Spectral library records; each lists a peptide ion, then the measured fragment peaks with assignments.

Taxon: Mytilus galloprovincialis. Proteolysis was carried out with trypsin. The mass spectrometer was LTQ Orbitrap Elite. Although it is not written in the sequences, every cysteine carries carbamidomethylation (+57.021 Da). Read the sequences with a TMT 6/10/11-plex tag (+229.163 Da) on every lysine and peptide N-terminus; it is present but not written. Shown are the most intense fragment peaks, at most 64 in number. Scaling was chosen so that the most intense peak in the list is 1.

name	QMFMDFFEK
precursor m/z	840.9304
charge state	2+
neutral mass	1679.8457
m/z,intensidad,asignación
110.071,0.09,
120.080,0.10,imm. F
136.075,0.04,
138.463,0.03,
141.102,0.03,
175.119,0.04,
176.159,0.05,
188.160,0.06,
221.305,0.03,
230.170,0.51,cleaved tag
248.180,0.05,
251.247,0.71,
255.261,0.72,
261.268,1.00,
262.424,0.04,
318.146,0.06,
330.234,0.15,a1
358.229,0.18,b1
376.276,0.19,y1
394.141,0.04,internal-FMD
439.324,0.03,
463.193,0.04,
486.666,0.04,
489.268,0.09,b2
489.360,0.09,
546.256,0.04,
564.946,0.04,
577.688,0.04,
584.378,0.05,
584.708,0.04,
608.341,0.08,a3
636.338,0.09,b3
652.385,0.07,y3
703.452,0.08,
708.127,0.04,
743.306,0.04,
751.366,0.05,
760.014,0.04,
790.304,0.04,
794.789,0.04,
799.451,0.10,y4
818.598,0.04,
832.943,0.04,
835.450,0.04,
882.405,0.33,b5
884.963,0.06,
924.371,0.05,
932.571,0.04,
1015.668,0.06,
1031.928,0.05,
1043.683,0.07,
1045.515,0.05,y6
1129.009,0.05,
1156.786,0.06,
1192.589,0.07,y7
1206.169,0.05,
1212.677,0.05,
1249.700,0.11,
1263.675,0.06,
1282.321,0.07,
1306.621,0.06,
1306.754,0.05,
1420.655,0.05,
1523.725,0.07,
Match probability: 99%